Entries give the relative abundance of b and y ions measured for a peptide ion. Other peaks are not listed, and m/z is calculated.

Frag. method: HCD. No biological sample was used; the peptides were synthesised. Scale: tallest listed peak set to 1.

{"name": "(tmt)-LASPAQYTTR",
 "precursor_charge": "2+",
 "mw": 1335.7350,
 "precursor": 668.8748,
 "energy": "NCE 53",
 "mz": [175.119,276.167,343.254,377.214,414.291,501.323,540.278,598.376,669.413,797.472,836.426],
 "i": [0.56,0.18,0.73,0.07,0.63,1.00,0.05,0.04,0.20,0.07,0.06],
 "label": ["y1","y2","b1","y3","b2","b3","y4","b4","b5","b6","y7"]}

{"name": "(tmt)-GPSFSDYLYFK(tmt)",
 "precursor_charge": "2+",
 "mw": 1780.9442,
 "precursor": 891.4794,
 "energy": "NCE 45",
 "mz": [287.192,376.276,384.244,471.276,523.344,618.345,686.407,705.377,799.492,820.404,962.555,983.467,1096.551,1259.615],
 "i": [0.38,0.32,0.03,0.20,0.23,0.11,0.15,0.08,0.05,1.00,0.03,0.19,0.06,0.02],
 "label": ["b1","y1","b2","b3","y2","b4","y3","b5","y4","b6","y5","b7","b8","b9"]}

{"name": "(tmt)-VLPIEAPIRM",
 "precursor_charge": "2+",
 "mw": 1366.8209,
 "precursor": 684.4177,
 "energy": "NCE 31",
 "mz": [306.159,329.239,442.323,463.760,516.296,520.302,539.375,587.333,609.892,652.460,716.376,781.502,829.460,852.539,926.513,1039.597,1062.676],
 "i": [0.02,0.79,1.00,0.04,0.07,0.02,0.02,0.71,0.24,0.09,0.05,0.51,0.02,0.25,0.71,0.36,0.03],
 "label": ["y2","b1","b2","y8(2+)","y4","y9(2+)","b3","y5","b9(2+)","b4","y6","b5","y7","b6","y8","y9","b8"]}

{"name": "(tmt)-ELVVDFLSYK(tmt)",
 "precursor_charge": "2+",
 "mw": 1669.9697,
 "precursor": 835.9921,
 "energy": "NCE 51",
 "mz": [359.213,376.276,472.297,539.339,571.365,626.371,670.434,785.461],
 "i": [1.00,0.09,0.42,0.03,0.14,0.02,0.03,0.10],
 "label": ["b1","y1","b2","y2","b3","y3","b4","b5"]}

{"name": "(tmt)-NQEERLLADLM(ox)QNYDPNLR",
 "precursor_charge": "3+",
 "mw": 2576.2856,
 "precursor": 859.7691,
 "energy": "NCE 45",
 "mz": [175.119,288.203,344.213,402.246,443.733,472.272,499.299,556.817,592.335,601.314,649.849,706.391,730.357,777.389,886.458,891.432,999.542,1019.490,1145.552,1298.690,1411.774],
 "i": [0.24,0.05,0.07,0.02,0.08,0.08,1.00,0.04,0.04,0.14,0.34,0.05,0.07,0.01,0.01,0.02,0.01,0.02,0.02,0.06,0.01],
 "label": ["y1","y2","b1","y3","b5(2+)","b2","y4","b7(2+)","b8(2+)","b3","b9(2+)","b10(2+)","b4","y6","b5","y7","b6","y8","b17(2+)","b9","b10"]}